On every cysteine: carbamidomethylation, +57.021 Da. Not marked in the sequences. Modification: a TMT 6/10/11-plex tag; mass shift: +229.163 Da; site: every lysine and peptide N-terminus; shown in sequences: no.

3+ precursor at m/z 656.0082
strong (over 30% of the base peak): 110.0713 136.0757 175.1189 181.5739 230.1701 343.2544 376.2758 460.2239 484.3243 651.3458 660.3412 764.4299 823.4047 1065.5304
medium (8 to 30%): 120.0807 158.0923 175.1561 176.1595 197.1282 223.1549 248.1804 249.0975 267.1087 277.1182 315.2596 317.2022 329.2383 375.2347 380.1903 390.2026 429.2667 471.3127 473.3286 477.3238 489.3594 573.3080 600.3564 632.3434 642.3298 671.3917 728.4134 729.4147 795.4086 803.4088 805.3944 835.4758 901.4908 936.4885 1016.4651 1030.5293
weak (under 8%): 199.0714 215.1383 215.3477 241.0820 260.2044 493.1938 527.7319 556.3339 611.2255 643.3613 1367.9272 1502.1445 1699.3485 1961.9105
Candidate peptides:
#1 DN[Deamidated]LSYIEHIFEISR | 0.98
Chemical formula: C86[13C]4H137N20[15N]O28
Bonds covered: 10 of 13
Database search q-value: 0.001
Measured neutral mass: 1965.003 Da
Order not fixed by the main ion series: D1-N2, F10-E11, I12-S13
Ion assignments:
* 175.1189 = y1
* 375.2347 = y3
* 651.3458 = y5
* 764.4299 = y6
* 901.4908 = y7
* 1030.5293 = y8
* 460.2239 = b2
* 573.3080 = b3
* 660.3412 = b4
* 823.4047 = b5
* 936.4885 = b6
* 1065.5304 = b7
* 158.0923 = y1-17
* 642.3298 = b4-18
* 805.3944 = b5-18
* 317.2022 = a1
* 632.3434 = a4
* 795.4086 = a5
* 249.0975 = internal-EH-18
* 267.1087 = internal-EH
* 277.1182 = internal-FE
* 380.1903 = internal-IEH
* 390.2026 = internal-IFE
* 110.0713 = immonium H
* 120.0807 = immonium F
* 136.0757 = immonium Y
* 230.1701 = tag ion

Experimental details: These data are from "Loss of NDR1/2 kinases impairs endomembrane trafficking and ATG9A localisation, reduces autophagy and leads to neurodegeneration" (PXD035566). The sample derives from Mus musculus. The sample: strain: C57BL/6J background; material: hippocampus; time: postnatal day 20; extract: total proteome (phospho-enrichment flow-through), high-pH reversed-phase fraction; tmt mix: 5 control and 5 Ndr1/2 double knockout hippocampi; fraction: high-pH fraction 4. Digestion: trypsin. MS instrument: Orbitrap Eclipse | fragmentation: HCD.